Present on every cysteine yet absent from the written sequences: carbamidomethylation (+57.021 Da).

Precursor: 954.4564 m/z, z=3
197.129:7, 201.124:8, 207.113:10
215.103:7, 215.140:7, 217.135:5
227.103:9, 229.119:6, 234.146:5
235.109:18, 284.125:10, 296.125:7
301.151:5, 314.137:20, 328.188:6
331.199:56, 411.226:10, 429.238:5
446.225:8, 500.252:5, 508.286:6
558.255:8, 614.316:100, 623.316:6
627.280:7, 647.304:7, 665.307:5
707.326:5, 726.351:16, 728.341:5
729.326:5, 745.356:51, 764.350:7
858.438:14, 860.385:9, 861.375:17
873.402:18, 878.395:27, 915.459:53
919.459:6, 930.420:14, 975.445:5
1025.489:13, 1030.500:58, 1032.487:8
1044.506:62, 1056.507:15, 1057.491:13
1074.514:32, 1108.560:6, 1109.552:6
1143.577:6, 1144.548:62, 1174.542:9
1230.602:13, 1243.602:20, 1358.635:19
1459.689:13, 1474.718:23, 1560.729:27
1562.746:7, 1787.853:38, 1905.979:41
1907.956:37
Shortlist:
1) VDITYDGNPVPESPFSVEGLMPADPSK, 99%
Calculated mass: 2860.3477 Da; Precursor mass error: -0.1 ppm; Explained intensity: 60%; Cleavages seen: 19 of 26; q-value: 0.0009; Protein: Filamin-C isoform X1 (flnca, A0AC58IZ27); Residues: 1063-1089; Neutral mass: 2860.347 Da
Peak annotations:
614.316 → y(6)
1044.506 → y(10)
331.199 → y(3)
915.459 → y(9)
745.356 → y(7)
1787.853 → y(17)
1074.514 → b(10)
878.395 → b(8)
1474.718 → y(14)
314.137 → internal-PES
235.109 → internal-FS
1056.507 → b(10)-H2O
858.438 → y(8)
1230.602 → y(12)
1057.491 → b(10)-NH3
284.125 → internal-PAD
207.113 → internal-FS-CO
411.226 → b(4)-H2O
227.103 → internal-PE
860.385 → b(8)-H2O
201.124 → internal-DI-CO
446.225 → y(4)
558.255 → internal-PESPF
764.350 → b(7)
215.140 → internal-IT
215.103 → b(2)
296.125 → internal-PES-H2O
197.129 → internal-PV
328.188 → b(3)
229.119 → internal-DI
1143.577 → y(11)
975.445 → b(9)
234.146 → y(2)
707.326 → b(6)
429.238 → b(4)

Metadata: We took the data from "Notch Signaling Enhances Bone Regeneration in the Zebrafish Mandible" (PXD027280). The sample under study is from Danio rerio. Conditions of this sample: material: regenerating mandible tissue. Proteins were proteolysed with trypsin. Data acquired on Q Exactive HF. Fragment m/z values are singly charged equivalents where a charge could be assigned, and as recorded otherwise.